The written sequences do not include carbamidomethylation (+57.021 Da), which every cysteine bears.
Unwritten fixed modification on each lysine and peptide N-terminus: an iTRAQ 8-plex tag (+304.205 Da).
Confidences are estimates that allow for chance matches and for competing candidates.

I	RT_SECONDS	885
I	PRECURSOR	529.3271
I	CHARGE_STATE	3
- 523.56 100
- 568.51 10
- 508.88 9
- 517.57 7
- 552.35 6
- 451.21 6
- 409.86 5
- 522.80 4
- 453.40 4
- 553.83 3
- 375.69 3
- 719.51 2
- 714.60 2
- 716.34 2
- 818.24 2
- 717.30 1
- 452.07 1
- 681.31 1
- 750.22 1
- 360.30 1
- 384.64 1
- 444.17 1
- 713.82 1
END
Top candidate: STLIVSETK
Est. probability: 99%
Mods: only the fixed ones
Chemical formula: C56[13C]14H124N16[15N]2O22
Calculated mass: 1584.9548 Da
Error: +2.9 ppm
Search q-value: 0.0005
Protein's organism: Saccharomyces cerevisiae
Observed mass: 1584.959 Da
Peaks accounted for:
mz,ion
451.21,y(1)
552.35,y(2)
719.51,b(4)
409.86,b(5)++
453.40,b(6)++
568.51,b(8)++
375.69,y(4)-H2O++
508.88,b(7)-H2O++
523.56,precursor-H2O+++
452.07,y(1) isotope

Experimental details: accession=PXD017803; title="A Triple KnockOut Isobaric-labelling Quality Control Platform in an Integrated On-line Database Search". The biological source of the sample is Saccharomyces cerevisiae. The proteins had been digested by trypsin. Fragmentation: CID. Fragments were measured at unit resolution, so match them within 0.5 m/z.